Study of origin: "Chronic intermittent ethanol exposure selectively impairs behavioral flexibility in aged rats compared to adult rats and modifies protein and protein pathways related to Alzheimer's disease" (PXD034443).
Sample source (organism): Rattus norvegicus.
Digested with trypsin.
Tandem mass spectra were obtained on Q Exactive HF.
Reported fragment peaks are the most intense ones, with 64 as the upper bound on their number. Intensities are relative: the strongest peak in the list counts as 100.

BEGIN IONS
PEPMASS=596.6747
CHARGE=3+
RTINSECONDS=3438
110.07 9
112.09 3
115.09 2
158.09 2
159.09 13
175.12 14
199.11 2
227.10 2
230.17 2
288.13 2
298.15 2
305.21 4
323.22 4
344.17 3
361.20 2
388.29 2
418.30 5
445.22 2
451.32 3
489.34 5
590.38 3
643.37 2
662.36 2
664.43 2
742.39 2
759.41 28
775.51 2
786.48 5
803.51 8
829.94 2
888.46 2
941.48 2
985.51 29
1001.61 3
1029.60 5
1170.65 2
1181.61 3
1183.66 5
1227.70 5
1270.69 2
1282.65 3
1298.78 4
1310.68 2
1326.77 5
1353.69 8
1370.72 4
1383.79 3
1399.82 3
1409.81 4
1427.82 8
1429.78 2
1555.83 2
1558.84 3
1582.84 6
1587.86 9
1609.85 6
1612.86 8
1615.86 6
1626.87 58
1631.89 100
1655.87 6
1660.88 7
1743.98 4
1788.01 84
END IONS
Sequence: (tmtpro)-IATGRPEPTVTWR - 99%
PTMs: a TMTpro tag on the N-terminus
Share of listed intensity explained: 50%
Measured neutral mass: 1787.002 Da
Termini: one end was not made by the enzyme
Assignments: Imm-R-NH3 (112.09), y1-NH3 (158.09), Imm-W (159.09), y1 (175.12), whole tag (305.21), y2-NH3 (344.17), y2 (361.20), b1 (418.30), y3-NH3 (445.22), b2 (489.34), b3 (590.38), y5 (662.36), y6-NH3 (742.39), y6 (759.41), a5 (775.51), b5-NH3 (786.48), b5 (803.51), y7 (888.46), y8 (985.51), a7 (1001.61), b7 (1029.60), y10-NH3 (1181.61), b9 (1227.70), y11-NH3 (1282.65), a10 (1298.78), b10 (1326.77), y12-NH3 (1353.69), y12 (1370.72), a11 (1399.82), b11-H2O (1409.81), b11 (1427.82), p (1788.01)